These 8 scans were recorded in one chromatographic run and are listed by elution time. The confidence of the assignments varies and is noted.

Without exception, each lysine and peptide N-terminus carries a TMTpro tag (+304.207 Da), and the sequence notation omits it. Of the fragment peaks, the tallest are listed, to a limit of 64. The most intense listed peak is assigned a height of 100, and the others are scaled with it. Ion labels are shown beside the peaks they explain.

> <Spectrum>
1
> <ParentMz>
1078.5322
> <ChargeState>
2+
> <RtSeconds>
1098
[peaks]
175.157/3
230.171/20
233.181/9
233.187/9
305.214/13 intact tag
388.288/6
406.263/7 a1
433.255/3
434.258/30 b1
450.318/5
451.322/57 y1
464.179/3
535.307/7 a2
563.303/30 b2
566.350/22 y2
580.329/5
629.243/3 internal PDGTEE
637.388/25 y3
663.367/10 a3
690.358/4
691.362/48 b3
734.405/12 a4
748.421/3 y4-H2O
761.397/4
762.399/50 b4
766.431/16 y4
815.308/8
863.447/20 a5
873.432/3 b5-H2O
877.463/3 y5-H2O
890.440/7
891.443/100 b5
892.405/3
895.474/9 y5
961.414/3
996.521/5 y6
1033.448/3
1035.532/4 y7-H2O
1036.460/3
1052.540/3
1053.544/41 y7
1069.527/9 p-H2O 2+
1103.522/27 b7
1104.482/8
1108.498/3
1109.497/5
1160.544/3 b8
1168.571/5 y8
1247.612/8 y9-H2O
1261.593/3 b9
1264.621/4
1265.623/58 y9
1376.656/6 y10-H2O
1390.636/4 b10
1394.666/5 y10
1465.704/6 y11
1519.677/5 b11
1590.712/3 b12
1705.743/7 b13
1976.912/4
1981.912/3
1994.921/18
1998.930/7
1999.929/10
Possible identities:
- EEQAEPDGTEEADK [very strong]
Backbone bonds with an ion: 13 of 13 | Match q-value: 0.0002 | Stretches of unproven order: none

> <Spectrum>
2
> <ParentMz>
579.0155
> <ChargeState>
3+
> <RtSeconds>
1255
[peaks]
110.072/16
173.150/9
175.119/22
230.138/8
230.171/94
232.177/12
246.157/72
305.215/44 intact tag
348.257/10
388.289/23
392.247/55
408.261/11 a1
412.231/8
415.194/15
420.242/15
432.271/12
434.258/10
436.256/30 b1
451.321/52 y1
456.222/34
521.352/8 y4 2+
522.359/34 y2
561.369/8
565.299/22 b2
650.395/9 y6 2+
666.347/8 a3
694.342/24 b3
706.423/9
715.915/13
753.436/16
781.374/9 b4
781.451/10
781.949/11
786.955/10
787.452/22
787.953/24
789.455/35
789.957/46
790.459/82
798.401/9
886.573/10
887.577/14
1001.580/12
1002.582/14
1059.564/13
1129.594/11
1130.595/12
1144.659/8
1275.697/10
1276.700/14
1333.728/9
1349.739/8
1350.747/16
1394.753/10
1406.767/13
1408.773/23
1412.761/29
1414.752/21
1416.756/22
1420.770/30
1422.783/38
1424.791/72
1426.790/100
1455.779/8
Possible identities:
- MEESKAK [strong]
Backbone bonds with an ion: 6 of 6 | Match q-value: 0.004 | Stretches of unproven order: none

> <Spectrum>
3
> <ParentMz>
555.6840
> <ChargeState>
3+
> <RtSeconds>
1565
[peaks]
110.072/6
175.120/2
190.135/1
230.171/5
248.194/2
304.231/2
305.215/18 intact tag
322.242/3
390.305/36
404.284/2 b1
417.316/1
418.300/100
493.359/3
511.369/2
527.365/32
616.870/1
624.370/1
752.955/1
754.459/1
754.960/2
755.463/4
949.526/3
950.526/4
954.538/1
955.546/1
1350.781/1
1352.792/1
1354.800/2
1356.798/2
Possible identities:
- VAAQGEVVRK [weak]

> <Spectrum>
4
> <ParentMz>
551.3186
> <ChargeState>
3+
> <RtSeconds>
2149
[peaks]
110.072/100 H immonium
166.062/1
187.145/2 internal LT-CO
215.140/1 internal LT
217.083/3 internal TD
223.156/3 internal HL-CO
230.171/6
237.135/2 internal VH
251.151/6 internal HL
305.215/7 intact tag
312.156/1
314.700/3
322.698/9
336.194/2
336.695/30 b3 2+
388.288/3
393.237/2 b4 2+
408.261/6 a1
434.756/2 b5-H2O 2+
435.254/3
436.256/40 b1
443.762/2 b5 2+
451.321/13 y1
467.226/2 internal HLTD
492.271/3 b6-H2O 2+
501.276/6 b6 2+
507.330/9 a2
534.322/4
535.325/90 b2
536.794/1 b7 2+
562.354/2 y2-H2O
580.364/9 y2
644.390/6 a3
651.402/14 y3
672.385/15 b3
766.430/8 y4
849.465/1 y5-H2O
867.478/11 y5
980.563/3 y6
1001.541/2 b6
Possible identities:
- MVHLTDAEK [very strong]
Backbone bonds with an ion: 8 of 8 | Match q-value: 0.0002 | Stretches of unproven order: none

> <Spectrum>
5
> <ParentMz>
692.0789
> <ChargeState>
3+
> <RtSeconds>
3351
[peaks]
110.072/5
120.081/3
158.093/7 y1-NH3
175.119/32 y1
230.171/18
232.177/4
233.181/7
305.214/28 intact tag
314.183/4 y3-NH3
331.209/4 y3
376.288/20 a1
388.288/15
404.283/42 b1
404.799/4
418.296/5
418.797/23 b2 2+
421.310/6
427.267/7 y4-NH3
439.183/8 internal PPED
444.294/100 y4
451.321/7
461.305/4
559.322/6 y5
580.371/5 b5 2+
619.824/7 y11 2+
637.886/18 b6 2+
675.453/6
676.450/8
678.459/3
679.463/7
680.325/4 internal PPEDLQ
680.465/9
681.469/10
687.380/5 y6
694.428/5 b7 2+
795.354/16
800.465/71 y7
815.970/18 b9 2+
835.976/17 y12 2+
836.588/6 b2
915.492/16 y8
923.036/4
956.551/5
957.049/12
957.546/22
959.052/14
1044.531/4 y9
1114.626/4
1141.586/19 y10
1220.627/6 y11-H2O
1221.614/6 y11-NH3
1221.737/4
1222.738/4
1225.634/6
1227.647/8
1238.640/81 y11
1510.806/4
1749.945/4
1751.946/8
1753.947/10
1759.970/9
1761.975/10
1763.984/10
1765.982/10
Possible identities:
- VKPPEDLQDLGVR [very strong]
Backbone bonds with an ion: 11 of 12 | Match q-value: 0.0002 | Stretches of unproven order: G11-V12

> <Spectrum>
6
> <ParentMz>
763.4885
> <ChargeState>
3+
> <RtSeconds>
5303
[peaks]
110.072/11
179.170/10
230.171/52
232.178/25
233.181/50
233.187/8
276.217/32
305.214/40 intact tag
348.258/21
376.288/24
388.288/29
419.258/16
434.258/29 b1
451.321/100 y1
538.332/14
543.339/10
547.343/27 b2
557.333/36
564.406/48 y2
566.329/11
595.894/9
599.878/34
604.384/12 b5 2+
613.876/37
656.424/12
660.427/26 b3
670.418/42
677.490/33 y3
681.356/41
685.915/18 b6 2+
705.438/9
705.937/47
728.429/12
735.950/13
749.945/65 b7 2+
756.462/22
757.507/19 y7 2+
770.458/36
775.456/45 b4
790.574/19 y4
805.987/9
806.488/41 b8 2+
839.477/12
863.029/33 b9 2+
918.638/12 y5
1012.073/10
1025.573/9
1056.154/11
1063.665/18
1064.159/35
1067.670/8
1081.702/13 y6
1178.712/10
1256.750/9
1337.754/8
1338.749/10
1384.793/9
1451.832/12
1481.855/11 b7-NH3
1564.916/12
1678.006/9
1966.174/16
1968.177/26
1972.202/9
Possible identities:
- ELIDKYQLLIK [very strong]
Backbone bonds with an ion: 10 of 10 | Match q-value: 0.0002 | Stretches of unproven order: none

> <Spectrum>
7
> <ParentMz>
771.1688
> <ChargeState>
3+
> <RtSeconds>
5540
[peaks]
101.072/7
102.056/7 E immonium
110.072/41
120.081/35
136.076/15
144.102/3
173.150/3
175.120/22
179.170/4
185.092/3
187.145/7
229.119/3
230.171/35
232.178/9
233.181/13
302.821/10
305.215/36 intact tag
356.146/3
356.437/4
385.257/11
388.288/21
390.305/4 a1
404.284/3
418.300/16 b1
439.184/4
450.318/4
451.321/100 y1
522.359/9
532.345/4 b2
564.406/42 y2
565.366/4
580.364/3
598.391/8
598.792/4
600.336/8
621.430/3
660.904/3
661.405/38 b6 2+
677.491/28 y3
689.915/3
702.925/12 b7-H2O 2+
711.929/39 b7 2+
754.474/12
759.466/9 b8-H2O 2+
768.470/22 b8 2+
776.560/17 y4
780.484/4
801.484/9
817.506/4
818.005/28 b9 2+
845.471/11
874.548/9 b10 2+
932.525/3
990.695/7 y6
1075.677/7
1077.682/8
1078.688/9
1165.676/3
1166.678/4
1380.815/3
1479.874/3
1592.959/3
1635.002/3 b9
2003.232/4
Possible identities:
- LNKLEDTIVLIK [very strong]
Backbone bonds with an ion: 8 of 11 | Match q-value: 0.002 | Stretches of unproven order: K3-D6

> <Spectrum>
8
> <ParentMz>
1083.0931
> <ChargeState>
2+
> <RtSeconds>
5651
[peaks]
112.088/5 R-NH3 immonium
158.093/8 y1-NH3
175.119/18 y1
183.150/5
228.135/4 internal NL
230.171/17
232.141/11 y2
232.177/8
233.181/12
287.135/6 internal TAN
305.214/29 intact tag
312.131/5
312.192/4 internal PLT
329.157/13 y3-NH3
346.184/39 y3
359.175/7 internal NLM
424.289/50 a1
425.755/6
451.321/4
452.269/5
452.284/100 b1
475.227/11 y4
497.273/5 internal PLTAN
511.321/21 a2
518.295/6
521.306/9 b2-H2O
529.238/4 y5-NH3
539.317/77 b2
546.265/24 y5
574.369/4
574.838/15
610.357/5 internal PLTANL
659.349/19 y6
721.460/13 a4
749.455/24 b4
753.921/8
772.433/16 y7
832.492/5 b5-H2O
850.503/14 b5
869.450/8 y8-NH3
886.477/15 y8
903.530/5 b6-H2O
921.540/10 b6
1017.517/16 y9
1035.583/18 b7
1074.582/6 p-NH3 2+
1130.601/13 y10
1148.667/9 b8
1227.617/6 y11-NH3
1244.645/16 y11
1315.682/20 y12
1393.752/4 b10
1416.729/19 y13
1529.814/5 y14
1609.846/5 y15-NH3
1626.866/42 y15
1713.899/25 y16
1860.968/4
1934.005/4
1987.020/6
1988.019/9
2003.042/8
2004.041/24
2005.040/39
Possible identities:
- FSPLTANLMNLLAENGR [very strong]
Backbone bonds with an ion: 16 of 16 | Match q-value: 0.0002 | Stretches of unproven order: none

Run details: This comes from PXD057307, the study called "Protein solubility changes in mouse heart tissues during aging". In terms of species, the sample is from Mus musculus. The sample: material: heart tissue; fraction: 40. Proteins were digested with trypsin. Note that the data were acquired on Q Exactive HF with HCD fragmentation.